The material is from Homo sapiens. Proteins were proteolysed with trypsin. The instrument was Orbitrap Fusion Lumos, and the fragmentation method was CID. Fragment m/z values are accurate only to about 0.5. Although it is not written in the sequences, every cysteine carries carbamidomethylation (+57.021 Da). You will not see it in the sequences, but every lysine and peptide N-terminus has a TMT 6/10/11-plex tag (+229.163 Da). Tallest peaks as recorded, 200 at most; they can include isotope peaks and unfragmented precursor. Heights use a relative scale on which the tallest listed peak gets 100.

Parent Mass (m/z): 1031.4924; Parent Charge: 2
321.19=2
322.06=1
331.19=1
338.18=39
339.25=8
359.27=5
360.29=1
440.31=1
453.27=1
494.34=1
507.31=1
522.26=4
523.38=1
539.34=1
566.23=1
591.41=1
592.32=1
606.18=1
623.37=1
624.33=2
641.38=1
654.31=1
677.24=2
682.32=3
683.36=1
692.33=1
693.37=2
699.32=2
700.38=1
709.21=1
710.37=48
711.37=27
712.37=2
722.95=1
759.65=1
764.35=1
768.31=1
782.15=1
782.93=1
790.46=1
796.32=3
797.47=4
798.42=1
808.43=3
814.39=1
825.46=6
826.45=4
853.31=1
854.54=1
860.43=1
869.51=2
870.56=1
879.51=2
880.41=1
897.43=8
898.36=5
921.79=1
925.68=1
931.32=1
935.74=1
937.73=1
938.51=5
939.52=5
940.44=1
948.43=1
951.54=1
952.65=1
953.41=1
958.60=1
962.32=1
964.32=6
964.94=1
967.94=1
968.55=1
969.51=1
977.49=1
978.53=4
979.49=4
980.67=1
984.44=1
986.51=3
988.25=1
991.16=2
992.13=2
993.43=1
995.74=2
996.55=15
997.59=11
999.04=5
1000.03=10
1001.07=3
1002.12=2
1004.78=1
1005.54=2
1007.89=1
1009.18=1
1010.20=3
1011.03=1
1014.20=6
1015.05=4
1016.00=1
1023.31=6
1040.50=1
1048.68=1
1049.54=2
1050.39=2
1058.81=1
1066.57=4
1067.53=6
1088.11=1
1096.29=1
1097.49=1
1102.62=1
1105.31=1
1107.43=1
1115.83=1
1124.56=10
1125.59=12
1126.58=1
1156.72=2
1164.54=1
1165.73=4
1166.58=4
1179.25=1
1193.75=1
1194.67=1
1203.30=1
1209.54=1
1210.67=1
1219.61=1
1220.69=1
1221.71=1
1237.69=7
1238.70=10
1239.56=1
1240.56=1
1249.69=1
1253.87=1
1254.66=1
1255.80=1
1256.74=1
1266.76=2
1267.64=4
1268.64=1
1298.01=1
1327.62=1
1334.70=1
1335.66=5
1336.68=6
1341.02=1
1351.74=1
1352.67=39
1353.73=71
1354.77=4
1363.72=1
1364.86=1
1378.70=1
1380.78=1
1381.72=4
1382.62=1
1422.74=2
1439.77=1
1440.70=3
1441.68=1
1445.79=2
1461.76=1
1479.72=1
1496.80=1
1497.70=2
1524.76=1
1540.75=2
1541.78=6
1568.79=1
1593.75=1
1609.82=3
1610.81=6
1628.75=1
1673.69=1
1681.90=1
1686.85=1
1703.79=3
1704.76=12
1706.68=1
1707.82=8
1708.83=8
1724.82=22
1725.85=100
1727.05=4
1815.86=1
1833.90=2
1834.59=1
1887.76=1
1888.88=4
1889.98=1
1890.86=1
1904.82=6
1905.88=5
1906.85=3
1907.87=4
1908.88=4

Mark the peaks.
y2+ +YR 338.18
y6+ 710.37
y7+ +D 825.46
y8+ +L 938.51
y9+ +Q 1066.57
y10+ +V 1165.73
y11+ +T 1266.76
y14+ +YCN 1703.79
b1+ +E 359.27
b2+ +Y 522.26
b3+ +C 682.32
b4+ +N 796.32
b5+ +T 897.43
b6+ +V 996.55
b7+ +Q 1124.56
b8+ +L 1237.69
b9+ +D 1352.67
b12+ +SGI 1609.82
b13+ +D 1724.82
y2-NH3+ 321.19
y7-NH3+ 808.43
y9-NH3+ 1049.54
b5-H2O+ 879.51
b6-H2O+ 978.53
b6-NH3+ 979.49
b9-NH3+ 1335.66
b13-NH3+ 1707.82
a5+ 869.51
b1+ isotope 360.29
b2+ isotope 523.38
b3+ isotope 683.36
y6+ isotope 711.37
y7+ isotope 826.45
b5+ isotope 898.36
b6-NH3+ isotope 980.67
b6+ isotope 997.59
y9-NH3+ isotope 1050.39
b13-NH3+ isotope 1708.83

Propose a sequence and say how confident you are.
EYCNTVQLDSGIDYR
Match confidence: 99%

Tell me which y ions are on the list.
y2, y6, y7, y8, y9, y10, y11 and y14.